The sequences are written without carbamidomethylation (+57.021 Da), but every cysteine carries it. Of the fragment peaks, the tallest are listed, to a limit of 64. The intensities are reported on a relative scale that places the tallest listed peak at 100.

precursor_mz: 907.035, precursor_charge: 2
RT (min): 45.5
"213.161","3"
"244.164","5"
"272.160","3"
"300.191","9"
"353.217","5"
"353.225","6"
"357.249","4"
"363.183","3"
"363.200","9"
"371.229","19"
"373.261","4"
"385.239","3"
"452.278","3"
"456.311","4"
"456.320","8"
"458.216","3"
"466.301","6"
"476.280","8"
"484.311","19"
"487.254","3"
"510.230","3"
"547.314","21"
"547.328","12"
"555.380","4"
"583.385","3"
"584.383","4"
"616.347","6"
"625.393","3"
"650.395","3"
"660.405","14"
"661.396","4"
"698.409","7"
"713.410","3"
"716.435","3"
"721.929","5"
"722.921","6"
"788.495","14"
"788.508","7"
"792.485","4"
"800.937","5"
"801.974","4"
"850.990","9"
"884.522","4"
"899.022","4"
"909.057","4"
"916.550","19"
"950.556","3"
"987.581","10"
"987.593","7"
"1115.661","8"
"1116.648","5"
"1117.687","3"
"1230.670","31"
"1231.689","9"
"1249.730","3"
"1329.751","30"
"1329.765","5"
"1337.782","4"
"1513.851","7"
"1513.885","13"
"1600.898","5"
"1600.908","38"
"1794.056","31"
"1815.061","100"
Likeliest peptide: IVSALVDQAQKLALTSR
Conf.: very high, 99%
Runners-up: none
Monoisotopic mass: 1812.0469 Da | Share of listed intensity explained: 45% | Bond coverage: 13 of 16 | Source protein: ornithine aminotransferase (rocD, A0A3M7TM28) | Protein positions: 67-83 | Precursor neutral mass: 1812.055 Da | Residues whose order the peaks leave open: I1-V2, T15-R17
Assignments:
- b(2)+, 213.161
- internal SAL, 272.160
- b(3)+, 300.191
- b(4)-H2O+, 353.217
- y(3)+, 363.200
- b(4)+, 371.229
- a(5)+, 456.320
- b(5)-H2O+, 466.301
- y(4)+, 476.280
- b(5)+, 484.311
- y(5)+, 547.314
- b(6)+, 583.385
- y(6)+, 660.405
- b(7)+, 698.409
- y(13)-NH3++, 713.410
- y(13)++, 721.929
- y(7)+, 788.495
- y(8)+, 916.550
- y(9)+, 987.593
- y(10)+, 1115.661
- y(11)+, 1230.670
- b(12)-NH3+, 1249.730
- y(12)+, 1329.751
- b(13)+, 1337.782
- y(14)+, 1513.885
- y(15)+, 1600.898

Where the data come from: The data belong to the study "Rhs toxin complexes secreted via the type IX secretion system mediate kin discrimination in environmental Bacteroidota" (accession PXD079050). Sample origin: Chryseobacterium nematophagum. Conditions of this sample: material: culture supernatant (secreted proteins); time: overnight culture; extract: TCA precipitation. Protease for the digest: trypsin. Note that the instrument was timsTOF HT.